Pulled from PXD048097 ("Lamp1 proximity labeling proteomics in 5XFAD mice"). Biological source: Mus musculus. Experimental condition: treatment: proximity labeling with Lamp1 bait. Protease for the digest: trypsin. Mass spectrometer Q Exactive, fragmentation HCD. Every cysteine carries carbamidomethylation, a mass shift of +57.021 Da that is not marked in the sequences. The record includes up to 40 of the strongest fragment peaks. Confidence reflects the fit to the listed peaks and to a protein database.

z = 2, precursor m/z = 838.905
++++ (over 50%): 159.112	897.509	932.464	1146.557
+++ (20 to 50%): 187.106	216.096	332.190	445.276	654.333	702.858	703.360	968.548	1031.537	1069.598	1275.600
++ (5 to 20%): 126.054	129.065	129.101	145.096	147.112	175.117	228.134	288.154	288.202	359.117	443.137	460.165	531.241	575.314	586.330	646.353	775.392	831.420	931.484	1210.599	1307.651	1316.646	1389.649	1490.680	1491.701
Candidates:
* SVTNEDVTQEQ(deam)LGGAK: fairly confident
Modified residues: deamidation on Q11
Monoisotopic mass: 1675.7901 Da
Intensity explained: 60%
Cleavages seen: 11 of 15
Source protein: Propionyl-CoA carboxylase beta chain, mitochondrial (Pccb, Q99MN9)
Residues: 235-250
Species: Mus musculus
Measured neutral mass: 1675.795 Da
Residues whose order the peaks leave open: S1-V2, E10-Q11, G13-A15
Interpreted peaks:
* 147.112 = y1 +K
* 332.190 = y4 +GGA
* 445.276 = y5 +L
* 703.360 = y7 +EQ(deam)
* 831.420 = y8 +Q
* 932.464 = y9 +T
* 1031.537 = y10 +V
* 1146.557 = y11 +D
* 1275.600 = y12 +E
* 1389.649 = y13 +N
* 1490.680 = y14 +T
* 187.106 = b2 +SV
* 288.154 = b3 +T
* 531.241 = b5 +NE
* 129.101 = y1-H2O
* 159.112 = a2
* 129.065 = int(GA)
* 216.096 = int(TN)
* 228.134 = int(LGG)
* 359.117 = int(NED)
* 460.165 = int(TNED)